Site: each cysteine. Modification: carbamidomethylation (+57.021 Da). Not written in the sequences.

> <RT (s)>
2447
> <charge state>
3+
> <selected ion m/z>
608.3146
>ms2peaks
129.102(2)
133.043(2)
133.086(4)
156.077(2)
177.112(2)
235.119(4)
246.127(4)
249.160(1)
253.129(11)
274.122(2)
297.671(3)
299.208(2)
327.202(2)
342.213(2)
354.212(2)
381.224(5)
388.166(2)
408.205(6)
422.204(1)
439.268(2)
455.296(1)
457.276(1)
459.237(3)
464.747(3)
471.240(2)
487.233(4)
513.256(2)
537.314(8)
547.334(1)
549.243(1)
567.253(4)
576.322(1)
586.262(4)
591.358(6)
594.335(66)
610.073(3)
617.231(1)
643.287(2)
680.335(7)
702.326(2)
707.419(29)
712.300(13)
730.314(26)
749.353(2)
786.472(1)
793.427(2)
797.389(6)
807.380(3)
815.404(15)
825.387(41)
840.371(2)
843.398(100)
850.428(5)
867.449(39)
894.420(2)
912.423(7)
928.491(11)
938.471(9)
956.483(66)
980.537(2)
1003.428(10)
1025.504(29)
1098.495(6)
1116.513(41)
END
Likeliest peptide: LYGHDGSLICIGGVKPH
Assignment confidence: confident
Mods: only the fixed ones; Elemental formula: C81H127N23O23S; Precursor error: +1.3 ppm; Share of listed intensity explained: 81%; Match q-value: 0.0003; Precursor neutral mass: 1821.922 Da; Stretches of unproven order: L1-H4, G13-V14
Ion assignments:
  133.04 C(cam) immonium
  156.08 y(1)
  235.12 y(2)-H2O
  246.13 int IC-CO
  249.16 a(2)
  253.13 y(2)
  274.12 int IC
  297.67 y(6) 2+
  327.20 int IGGV
  342.21 int GGVK
  354.21 y(7) 2+
  381.22 y(3)
  388.17 int CIGG
  422.20 b(8) 2+
  471.24 b(4)
  537.31 y(5)
  586.26 b(5)
  594.34 y(6)
  643.29 b(6)
  707.42 y(7)
  712.30 b(7)-H2O
  730.31 b(7)
  815.40 a(8)
  825.39 b(8)-H2O
  843.40 b(8)
  850.43 y(8)-NH3
  867.45 y(8)
  928.49 a(9)
  938.47 b(9)-H2O
  956.48 b(9)
  980.54 y(9)
  1098.50 b(10)-H2O
  1116.51 b(10)

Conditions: Proteins were subjected to digestion with trypsin. Note that the instrument was Q Exactive.